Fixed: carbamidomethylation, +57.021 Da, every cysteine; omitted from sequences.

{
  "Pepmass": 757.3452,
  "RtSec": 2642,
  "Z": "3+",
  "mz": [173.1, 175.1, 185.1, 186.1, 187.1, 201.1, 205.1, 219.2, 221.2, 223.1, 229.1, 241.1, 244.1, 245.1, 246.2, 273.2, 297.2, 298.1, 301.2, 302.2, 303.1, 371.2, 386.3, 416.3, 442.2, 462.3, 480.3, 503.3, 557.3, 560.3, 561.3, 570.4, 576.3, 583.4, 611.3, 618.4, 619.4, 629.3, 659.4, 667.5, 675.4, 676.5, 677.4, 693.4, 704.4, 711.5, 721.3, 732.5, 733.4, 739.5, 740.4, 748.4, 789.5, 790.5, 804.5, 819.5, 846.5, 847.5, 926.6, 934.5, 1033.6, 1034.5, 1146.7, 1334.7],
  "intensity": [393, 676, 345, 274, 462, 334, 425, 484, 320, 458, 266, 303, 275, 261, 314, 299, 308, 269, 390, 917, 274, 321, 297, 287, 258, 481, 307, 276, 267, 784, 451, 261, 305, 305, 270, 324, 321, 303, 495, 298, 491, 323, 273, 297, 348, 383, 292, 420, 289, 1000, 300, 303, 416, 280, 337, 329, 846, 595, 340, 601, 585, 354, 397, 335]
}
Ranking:
1) ATFVDEGESGMLVDDQEDKGK (99%)
Modified residues: none; Chemical formula: C94H148N24O39S; Bonds covered: 11 of 20; From protein: DUF2779 domain-containing protein (Tb11.02.4660, Q384Y7); Position in protein: 457-477; Protein's organism: Trypanosoma brucei; Precursor neutral mass: 2269.014 Da; Residues whose order the peaks leave open: A1-T2, F3-V4, D5-E6, G7-E8, G10-M11, E17-K21
Explained peaks: 173.1: b2 | 302.2: b3-H2O | 576.3: y5 | 704.4: y6 | 711.5: y13^2 | 804.5: y15^2 | 819.5: y7 | 926.6: y17^2 | 934.5: y8 | 1033.6: y9 | 1034.5: y9 M+1 | 1146.7: y10 | 1334.7: y12

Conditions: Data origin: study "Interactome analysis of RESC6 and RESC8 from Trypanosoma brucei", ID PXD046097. The sample originates from Trypanosoma brucei. Sample conditions: strain: procyclic form 29-13; material: mitochondrial extract; extract: streptavidin pulldown of biotinylated proteins; genotype: RESC8-TurboID, RESC14 RNAi. Peptides were produced with trypsin as the protease. Instrument: Orbitrap Fusion Lumos, HCD. The fragment scans are low resolution (about ±0.5 m/z).